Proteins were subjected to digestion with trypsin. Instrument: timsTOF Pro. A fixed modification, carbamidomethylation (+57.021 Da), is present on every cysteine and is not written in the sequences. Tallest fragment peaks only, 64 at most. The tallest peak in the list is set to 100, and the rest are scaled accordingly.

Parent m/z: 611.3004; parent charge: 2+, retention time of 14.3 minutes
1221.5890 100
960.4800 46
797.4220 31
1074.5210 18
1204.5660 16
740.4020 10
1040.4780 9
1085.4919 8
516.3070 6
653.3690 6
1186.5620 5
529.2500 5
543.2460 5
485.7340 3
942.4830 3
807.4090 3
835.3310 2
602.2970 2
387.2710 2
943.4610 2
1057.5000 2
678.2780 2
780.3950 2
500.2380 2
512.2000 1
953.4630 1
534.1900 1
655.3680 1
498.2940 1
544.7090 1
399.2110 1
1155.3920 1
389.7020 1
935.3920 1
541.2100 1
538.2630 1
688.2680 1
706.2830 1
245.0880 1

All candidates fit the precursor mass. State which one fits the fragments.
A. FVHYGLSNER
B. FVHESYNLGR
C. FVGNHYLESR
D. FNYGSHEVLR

FNYGSHEVLR, option D. Counting the matched b and y ions gives 1 for A, 1 for B, 1 for C and 10 for D.

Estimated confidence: confident
Fragment annotation: 1221.5890 prec | 960.4800 y8 | 797.4220 y7 | 1074.5210 y9 | 740.4020 y6 | 516.3070 y4 | 653.3690 y5 | 529.2500 y9-NH3++ | 942.4830 y8-H2O | 835.3310 b7 | 602.2970 prec-H2O++ | 387.2710 y3 | 943.4610 y8-NH3 | 1057.5000 y9-NH3 | 780.3950 y7-NH3 | 498.2940 y4-H2O | 399.2110 y7++ | 688.2680 b6-H2O | 706.2830 b6 | 245.0880 b2-NH3